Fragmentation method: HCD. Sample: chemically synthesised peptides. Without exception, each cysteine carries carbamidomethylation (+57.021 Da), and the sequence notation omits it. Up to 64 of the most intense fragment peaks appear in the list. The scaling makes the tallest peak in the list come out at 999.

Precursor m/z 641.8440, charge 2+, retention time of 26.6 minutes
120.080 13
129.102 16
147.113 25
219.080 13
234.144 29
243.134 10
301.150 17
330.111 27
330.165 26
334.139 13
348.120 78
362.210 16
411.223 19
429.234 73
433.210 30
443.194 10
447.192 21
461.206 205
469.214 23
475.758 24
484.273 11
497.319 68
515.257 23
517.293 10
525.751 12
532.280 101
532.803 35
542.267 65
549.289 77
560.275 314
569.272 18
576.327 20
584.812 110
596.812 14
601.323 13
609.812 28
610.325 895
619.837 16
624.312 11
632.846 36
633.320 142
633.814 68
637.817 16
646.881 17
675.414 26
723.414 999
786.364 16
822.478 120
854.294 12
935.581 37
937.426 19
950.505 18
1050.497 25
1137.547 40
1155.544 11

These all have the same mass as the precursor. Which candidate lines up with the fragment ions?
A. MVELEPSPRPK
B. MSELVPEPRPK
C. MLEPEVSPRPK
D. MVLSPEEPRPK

Pick B, MSELVPEPRPK. Matches among the b and y ions: 4 for A, 13 for B, 4 for C and 4 for D.

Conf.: 99%
Fragment assignments: 723.41 y(6), 560.28 b(5), 461.21 b(4), 633.32 precursor-NH3²⁺, 822.48 y(7), 532.28 a(5), 348.12 b(3), 429.23 int. SELV, 497.32 y(4), 542.27 b(5)-H2O, 935.58 y(8), 632.85 precursor-H2O²⁺, 532.80 y(9)²⁺, 433.21 a(4), 330.11 b(3)-H2O, 330.17 int. SEL, 147.11 y(1), 576.33 y(10)²⁺, 362.21 y(6)²⁺, 129.10 y(1)-H2O, 786.36 b(7), 219.08 b(2), 243.13 int. EL, 443.19 b(4)-H2O